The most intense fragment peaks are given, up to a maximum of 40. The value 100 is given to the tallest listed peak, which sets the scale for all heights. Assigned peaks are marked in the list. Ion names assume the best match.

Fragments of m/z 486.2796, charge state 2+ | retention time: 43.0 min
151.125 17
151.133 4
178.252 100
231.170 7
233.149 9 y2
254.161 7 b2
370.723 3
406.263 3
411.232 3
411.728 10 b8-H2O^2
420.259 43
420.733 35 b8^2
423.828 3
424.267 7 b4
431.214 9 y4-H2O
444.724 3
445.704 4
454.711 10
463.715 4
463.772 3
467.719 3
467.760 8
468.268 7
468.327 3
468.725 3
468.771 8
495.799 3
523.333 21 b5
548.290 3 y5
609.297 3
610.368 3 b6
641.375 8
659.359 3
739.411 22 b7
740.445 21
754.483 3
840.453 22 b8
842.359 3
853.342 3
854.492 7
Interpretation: RPGLVSETL - 99%
Mods: none; Theoretical neutral mass: 970.5447 Da; Precursor mass error: -0.1 ppm; Explained intensity: 33%; Protein match: Protein timeless homolog (TIMELESS, Q9UNS1)

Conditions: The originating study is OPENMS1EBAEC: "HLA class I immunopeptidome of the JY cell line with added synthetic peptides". The biological material was derived from Homo sapiens. HLA class I peptides from JY cells, spiked with synthetic peptides; DDA LC-MS/MS with precursor range 400-650 m/z. No protease digestion was performed before the peptides were measured. Tandem mass spectra were obtained by CID.